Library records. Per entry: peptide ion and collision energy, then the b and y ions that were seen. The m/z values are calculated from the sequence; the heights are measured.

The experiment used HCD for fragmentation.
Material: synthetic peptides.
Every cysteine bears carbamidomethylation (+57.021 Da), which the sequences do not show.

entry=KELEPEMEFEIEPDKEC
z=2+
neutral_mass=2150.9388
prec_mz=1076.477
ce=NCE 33
179.048 | 37% y1
258.145 | 44% b2
308.091 | 6% y2
371.229 | 22% b3
436.186 | 52% y3
500.271 | 30% b4
551.213 | 17% y4
648.266 | 100% y5
648.277 | 100% y10 2+
726.367 | 5% b6
777.308 | 8% y6
778.318 | 7% y12 2+
857.407 | 5% b7
890.392 | 7% y7
986.450 | 8% b8
987.456 | 8% b16 2+

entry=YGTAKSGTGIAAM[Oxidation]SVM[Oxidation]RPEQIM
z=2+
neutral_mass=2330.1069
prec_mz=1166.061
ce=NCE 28
393.177 | 33% b4
521.272 | 26% b5
608.304 | 47% b6
617.296 | 31% y5
766.373 | 22% b8
936.479 | 67% b10
969.976 | 40% y18 2+
970.964 | 21% b19 2+
1034.993 | 30% b20 2+
1091.535 | 100% b21 2+
1106.533 | 23% y9
1324.606 | 36% y11
1395.643 | 27% y12
1810.850 | 27% y17

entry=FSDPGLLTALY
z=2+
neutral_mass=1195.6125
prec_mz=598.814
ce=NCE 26
182.081 | 93% y1
235.108 | 4% b2
295.165 | 48% y2
350.135 | 8% b3
366.202 | 5% y3
467.250 | 16% y4
580.334 | 16% y5
617.293 | 42% b6
730.377 | 39% b7
831.425 | 23% b8
847.492 | 12% y8
902.462 | 100% b9
1015.546 | 55% b10

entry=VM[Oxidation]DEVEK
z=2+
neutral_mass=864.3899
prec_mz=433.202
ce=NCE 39
147.113 | 100% y1
276.155 | 60% y2
375.224 | 42% y3
491.181 | 18% b4
504.266 | 43% y4
619.293 | 19% y5
766.329 | 44% y6

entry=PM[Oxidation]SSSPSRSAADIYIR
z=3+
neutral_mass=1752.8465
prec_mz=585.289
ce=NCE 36
175.119 | 19% y1
245.095 | 24% b2
288.203 | 2% y2
332.127 | 2% b3
451.266 | 7% y3
564.350 | 57% y4
576.312 | 2% y10 2+
595.759 | 10% b12 2+
624.838 | 20% y11 2+
668.354 | 12% y12 2+
679.377 | 7% y5
711.870 | 27% y13 2+
750.414 | 6% y6
755.386 | 100% y14 2+
821.452 | 6% y7
828.904 | 23% y15 2+
908.484 | 13% y8